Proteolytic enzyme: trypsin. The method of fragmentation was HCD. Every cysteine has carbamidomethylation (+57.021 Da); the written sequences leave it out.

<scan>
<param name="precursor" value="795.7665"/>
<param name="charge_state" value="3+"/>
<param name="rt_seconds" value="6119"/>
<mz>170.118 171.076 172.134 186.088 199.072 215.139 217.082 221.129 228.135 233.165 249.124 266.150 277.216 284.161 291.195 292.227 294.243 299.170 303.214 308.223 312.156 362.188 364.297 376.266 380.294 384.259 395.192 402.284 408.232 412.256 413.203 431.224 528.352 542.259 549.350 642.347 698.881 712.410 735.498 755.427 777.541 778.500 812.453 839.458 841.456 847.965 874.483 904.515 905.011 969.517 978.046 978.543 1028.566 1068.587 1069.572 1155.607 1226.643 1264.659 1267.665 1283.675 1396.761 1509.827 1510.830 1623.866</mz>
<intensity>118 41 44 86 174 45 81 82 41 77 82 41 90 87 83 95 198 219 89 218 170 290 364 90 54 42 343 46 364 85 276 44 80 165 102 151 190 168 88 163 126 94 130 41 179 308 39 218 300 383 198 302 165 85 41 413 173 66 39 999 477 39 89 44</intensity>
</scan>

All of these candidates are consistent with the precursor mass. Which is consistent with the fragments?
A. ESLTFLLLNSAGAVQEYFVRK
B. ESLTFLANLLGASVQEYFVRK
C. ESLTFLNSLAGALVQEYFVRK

ESLTFLANLLGASVQEYFVRK (B). The b and y ions that match come to 13 for A, 22 for B and 12 for C.

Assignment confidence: 0.99
What each peak is:
m/z 1283.675: y11+
m/z 1396.761: y12+
m/z 1155.607: y9+
m/z 969.517: y7+
m/z 847.965: y15++
m/z 978.543: y17++ isotope
m/z 905.011: y16++ isotope
m/z 413.203: b4-H2O+
m/z 299.170: internal LAN
m/z 904.515: y16++
m/z 978.046: y17++
m/z 698.881: y12++
m/z 841.456: y6+
m/z 199.072: b2-H2O+
m/z 1226.643: y10+
m/z 312.156: b3-H2O+
m/z 712.410: y5+
m/z 1028.566: y18++
m/z 755.427: y13++
m/z 642.347: y11++
m/z 812.453: y14++
m/z 549.350: y4+
m/z 303.214: y2+
m/z 186.088: internal AN
m/z 412.256: internal LANL
m/z 1068.587: y8+
m/z 221.129: internal TF-CO
m/z 249.124: internal TF
m/z 217.082: b2+
m/z 402.284: y3+
m/z 215.139: internal LT
m/z 1623.866: y14+
m/z 839.458: y15-NH3++
m/z 228.135: internal NL
m/z 1509.827: y13+